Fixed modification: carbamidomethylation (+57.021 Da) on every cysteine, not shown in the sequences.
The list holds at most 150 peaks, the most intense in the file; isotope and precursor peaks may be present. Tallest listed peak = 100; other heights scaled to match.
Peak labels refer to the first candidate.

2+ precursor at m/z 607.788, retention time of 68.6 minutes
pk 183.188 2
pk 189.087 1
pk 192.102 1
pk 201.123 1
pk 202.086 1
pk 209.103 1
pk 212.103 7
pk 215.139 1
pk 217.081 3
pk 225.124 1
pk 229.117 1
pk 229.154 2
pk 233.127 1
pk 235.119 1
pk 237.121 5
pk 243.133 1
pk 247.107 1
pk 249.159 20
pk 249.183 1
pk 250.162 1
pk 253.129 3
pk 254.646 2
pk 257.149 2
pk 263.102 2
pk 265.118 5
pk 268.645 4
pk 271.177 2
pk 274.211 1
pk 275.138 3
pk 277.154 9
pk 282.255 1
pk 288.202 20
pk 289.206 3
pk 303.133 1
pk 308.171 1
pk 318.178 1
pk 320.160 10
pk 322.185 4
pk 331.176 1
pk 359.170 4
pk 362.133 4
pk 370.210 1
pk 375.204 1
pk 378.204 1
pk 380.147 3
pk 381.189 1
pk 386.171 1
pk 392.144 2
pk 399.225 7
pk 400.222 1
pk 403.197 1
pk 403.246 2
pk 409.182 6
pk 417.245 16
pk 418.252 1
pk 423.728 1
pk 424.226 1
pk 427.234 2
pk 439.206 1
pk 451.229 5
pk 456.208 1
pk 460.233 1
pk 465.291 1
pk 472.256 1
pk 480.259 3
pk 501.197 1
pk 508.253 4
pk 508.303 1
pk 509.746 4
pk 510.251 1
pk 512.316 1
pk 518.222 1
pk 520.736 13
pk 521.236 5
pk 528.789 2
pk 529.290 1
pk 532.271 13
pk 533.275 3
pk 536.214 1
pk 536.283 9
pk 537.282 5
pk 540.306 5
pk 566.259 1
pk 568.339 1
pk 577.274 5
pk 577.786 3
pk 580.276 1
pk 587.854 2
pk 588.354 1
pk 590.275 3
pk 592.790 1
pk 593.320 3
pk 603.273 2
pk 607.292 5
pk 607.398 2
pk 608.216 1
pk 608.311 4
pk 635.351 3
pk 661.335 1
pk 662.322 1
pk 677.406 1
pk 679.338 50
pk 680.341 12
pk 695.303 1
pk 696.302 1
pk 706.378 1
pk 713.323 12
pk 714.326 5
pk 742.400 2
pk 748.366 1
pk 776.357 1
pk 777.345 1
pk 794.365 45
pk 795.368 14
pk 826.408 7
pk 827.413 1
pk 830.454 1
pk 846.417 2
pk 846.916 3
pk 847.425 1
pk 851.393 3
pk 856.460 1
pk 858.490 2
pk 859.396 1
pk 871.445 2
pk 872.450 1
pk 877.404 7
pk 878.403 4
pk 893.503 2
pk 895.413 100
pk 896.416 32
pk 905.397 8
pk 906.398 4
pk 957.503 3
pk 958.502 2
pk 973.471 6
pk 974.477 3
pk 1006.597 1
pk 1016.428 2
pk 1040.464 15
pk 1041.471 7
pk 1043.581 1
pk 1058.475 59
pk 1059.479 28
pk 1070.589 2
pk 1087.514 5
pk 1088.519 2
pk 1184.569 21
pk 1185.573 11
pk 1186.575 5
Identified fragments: internal-TD-CO = 189.087, internal-EI-CO = 215.139, internal-TD = 217.081, internal-EI-H2O = 225.124, internal-YT-CO = 237.121, internal-EI = 243.133, internal-YT-H2O = 247.107, internal-DF = 263.102, internal-YT = 265.118, y2-NH3 = 271.177, y2 = 288.202, y2 13C = 289.206, b2 = 320.160, internal-YTD-H2O = 362.133, internal-YTD = 380.147, internal-FDE = 392.144, y3-NH3 = 400.222, b3-H2O = 403.197, y3 = 417.245, y3 13C = 418.252, y7-H2O^2 = 439.206, b4-H2O = 518.222, y8-H2O^2 = 520.736, y8-H2O^2 13C = 521.236, y4 = 532.271, y4 13C = 533.275, y5 = 679.338, y5 13C = 680.341, y6-H2O = 776.357, y6-NH3 = 777.345, y6 = 794.365, y6 13C = 795.368, y7-H2O = 877.404, y7-H2O 13C = 878.403, y7 = 895.413, y7 13C = 896.416, b8 = 1040.464, b8 13C = 1041.471, y8 = 1058.475, y8 13C = 1059.479
Peptide call: [+43.0058]-LYTDFDEIR
Confidence: 99%
Elemental formula: C54H79N13O19
Calculated mass: 1213.5615 Da
Explained intensity: 61%
Protein: Dynamin-1-like protein (DNM1L, O00429)
Neutral mass: 1213.561 Da
Residues the ladder does not order: none

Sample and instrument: Species of origin: Homo sapiens. Sample details: strain: BT-474; material: cultured breast cancer cells; extract: full proteome, hydrophilic strong anion exchange fractionation; fraction: 23. Protease used: trypsin. Spectra were acquired by HCD fragmentation.